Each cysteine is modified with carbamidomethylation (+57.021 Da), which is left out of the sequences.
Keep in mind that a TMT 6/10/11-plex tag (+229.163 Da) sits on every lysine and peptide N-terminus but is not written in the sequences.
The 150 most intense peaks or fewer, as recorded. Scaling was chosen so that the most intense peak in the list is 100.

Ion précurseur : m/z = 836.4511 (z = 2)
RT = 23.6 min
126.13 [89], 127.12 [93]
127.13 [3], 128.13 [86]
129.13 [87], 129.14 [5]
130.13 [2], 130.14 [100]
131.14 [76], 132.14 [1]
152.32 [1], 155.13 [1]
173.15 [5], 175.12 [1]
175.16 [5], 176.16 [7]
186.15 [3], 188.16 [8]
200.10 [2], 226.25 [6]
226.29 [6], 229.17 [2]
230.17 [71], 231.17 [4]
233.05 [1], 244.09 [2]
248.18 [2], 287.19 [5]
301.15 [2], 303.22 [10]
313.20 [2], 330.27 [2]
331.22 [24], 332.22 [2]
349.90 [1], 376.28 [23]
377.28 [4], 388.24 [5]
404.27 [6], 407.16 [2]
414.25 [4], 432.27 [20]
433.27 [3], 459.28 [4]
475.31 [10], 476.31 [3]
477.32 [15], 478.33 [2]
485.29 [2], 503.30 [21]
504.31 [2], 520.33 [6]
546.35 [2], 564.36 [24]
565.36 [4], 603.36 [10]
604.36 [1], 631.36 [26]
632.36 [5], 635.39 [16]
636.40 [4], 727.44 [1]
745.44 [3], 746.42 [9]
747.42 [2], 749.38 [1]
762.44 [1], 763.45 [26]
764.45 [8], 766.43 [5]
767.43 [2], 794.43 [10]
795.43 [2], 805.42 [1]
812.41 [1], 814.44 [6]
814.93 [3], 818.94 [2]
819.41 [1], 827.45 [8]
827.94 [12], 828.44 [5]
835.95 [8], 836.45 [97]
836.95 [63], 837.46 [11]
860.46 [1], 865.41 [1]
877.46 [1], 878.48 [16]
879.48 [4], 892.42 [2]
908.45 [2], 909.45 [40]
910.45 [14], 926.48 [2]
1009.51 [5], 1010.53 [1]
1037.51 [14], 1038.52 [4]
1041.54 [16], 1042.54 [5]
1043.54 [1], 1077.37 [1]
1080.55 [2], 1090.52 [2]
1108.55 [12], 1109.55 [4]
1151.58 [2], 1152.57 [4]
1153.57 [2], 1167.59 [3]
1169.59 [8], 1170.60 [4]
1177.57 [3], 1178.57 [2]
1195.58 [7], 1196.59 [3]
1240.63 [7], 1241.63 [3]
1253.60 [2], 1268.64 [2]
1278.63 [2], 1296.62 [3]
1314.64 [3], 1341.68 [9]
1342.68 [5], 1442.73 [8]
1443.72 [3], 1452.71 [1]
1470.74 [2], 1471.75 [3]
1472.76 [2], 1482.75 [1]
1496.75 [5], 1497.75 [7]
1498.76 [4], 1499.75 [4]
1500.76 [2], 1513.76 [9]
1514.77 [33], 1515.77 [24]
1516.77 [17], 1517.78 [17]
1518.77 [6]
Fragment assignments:
376.28,y1 +K
477.32,y2 +T
564.36,y3 +S
635.39,y4 +A
763.45,y5 +Q
878.48,y6 +D
1041.54,y7 +Y
1169.59,y8 +Q
1240.63,y9 +A
1341.68,y10 +T
331.22,b1 +T
432.27,b2 +T
503.30,b3 +A
631.36,b4 +Q
794.43,b5 +Y
909.45,b6 +D
1037.51,b7 +Q
1108.55,b8 +A
1195.58,b9 +S
1296.62,b10 +T
745.44,y5-H2O
746.42,y5-NH3
860.46,y6-H2O
1151.58,y8-H2O
1152.57,y8-NH3
414.25,b2-H2O
485.29,b3-H2O
892.42,b6-NH3
1177.57,b9-H2O
1278.63,b10-H2O
303.22,a1
404.27,a2
475.31,a3
603.36,a4
766.43,a5
1009.51,a7
1080.55,a8
1167.59,a9
1268.64,a10
827.45,p-H2O²⁺
827.94,p-NH3²⁺
836.45,p²⁺
200.10,internal AQ
244.09,internal DQ
301.15,internal TAQ
407.16,internal QYD
230.17,whole tag
126.13,tag reporter
127.12,tag reporter
127.13,tag reporter
128.13,tag reporter
129.13,tag reporter
129.14,tag reporter
130.13,tag reporter
130.14,tag reporter
131.14,tag reporter
132.14,tag reporter 13C
231.17,whole tag 13C
332.22,b1 13C
377.28,y1 13C
433.27,b2 13C
476.31,a3 13C
504.31,b3 13C
565.36,y3 13C
604.36,a4 13C
632.36,b4 13C
636.40,y4 13C
747.42,y5-NH3 13C
764.45,y5 13C
767.43,a5 13C
795.43,b5 13C
828.44,p-NH3²⁺ 13C
836.95,p²⁺ 13C
837.46,p²⁺ 13C2
879.48,y6 13C
910.45,b6 13C
1042.54,y7 13C
1043.54,y7 13C2
1109.55,b8 13C
1153.57,y8-NH3 13C
1170.60,y8 13C
1178.57,b9-H2O 13C
1196.59,b9 13C
1241.63,y9 13C
1342.68,y10 13C
Assignment: TTAQYDQASTK - 0.99
Matched intensity: 83% | Bond coverage: 10 of 10 | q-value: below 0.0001 | From protein: Centromere protein F (CENPF, P49454) | Species: Homo sapiens | Order not fixed by the main ion series: none

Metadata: The sample originates from Homo sapiens. Experimental condition: strain: SaOS-2; material: osteosarcoma cells; tmt mix: MST4 overexpression and empty vector control, three replicates each. Proteolysis was carried out with trypsin. The spectra come from Orbitrap Fusion, and fragmentation was by HCD.